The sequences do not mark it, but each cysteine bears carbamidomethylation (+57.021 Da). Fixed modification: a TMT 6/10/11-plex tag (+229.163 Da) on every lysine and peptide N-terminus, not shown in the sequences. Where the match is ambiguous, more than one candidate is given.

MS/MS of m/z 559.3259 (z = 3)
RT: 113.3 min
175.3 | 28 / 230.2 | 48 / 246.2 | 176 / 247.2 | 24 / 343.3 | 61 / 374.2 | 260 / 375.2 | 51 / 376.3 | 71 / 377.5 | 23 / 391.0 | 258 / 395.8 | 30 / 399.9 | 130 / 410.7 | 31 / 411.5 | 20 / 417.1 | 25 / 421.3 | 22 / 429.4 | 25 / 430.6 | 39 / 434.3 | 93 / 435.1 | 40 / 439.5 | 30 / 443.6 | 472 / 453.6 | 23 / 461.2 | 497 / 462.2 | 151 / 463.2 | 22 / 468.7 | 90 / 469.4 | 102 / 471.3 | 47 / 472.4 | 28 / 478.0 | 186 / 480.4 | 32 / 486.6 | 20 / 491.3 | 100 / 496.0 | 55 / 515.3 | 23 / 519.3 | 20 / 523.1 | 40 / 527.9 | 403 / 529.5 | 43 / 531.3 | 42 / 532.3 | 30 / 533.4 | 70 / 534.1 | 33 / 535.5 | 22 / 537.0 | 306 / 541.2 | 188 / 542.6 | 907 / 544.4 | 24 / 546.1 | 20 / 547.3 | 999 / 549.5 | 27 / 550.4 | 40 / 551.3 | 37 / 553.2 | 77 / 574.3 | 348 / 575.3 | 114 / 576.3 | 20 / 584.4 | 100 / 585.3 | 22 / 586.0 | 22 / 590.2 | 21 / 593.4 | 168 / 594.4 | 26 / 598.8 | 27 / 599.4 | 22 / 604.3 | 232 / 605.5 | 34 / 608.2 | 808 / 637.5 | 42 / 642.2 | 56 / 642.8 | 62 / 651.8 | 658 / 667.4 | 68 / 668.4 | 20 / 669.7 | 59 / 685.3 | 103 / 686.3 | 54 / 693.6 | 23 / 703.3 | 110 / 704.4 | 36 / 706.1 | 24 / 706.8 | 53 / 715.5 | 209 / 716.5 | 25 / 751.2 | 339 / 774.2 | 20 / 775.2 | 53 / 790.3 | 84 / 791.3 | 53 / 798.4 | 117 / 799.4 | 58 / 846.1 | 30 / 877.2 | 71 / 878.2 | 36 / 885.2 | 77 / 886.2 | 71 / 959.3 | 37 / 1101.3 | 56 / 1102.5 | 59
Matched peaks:
ion	m/z
y2	246.2
y3	374.2
y4	461.2
y5	574.3
y6	703.3
y7	790.3
y7++	395.8
b2	471.3
b3	584.4
b4	685.3
b5	798.4
b5++	399.9
b6++	443.6
b9++	608.2
b10++	651.8
b11++	715.5
b12++	751.2
b4-H2O	667.4
b6-H2O++	434.3
b7-H2O++	478.0
b8-H2O++	542.6
y3 M+1	375.2
y4 M+1	462.2
y5 M+1	575.3
b3 M+1	585.3
b4 M+1	686.3
y6 M+1	704.4
y7 M+1	791.3
b5 M+1	799.4
Putative IDs: {"QLLTLSSELSQAR as its M+1 isotope": 0.90, "TMITDSLAVVLQR": 0.05}
Another sequence also explains some of the peaks.
Formula: C69[13C]4H128N19[15N]O24
Calculated monoisotopic mass: 1673.9515 Da
Matched intensity: 55%
Cleavages seen: 11 of 12
Residues whose order the peaks leave open: Q1-L2

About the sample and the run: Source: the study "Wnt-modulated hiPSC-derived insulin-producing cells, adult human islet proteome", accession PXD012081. Organism of origin: Homo sapiens. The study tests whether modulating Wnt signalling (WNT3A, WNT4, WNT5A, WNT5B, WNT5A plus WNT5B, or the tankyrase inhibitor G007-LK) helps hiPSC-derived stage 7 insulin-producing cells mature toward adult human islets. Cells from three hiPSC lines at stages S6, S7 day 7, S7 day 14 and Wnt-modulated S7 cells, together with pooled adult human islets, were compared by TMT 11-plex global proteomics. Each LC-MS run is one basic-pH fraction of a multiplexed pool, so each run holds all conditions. The sample: run type: fraction series; material: hiPSC-derived pancreatic endocrine cells and adult pancreatic islets (mixed in TMT pool); extract: basic pH reversed-phase peptide fraction. Peptides were produced with trypsin as the protease. Spectra were recorded on Orbitrap Fusion using CID fragmentation. Fragments were measured at unit resolution, so match them within 0.5 m/z.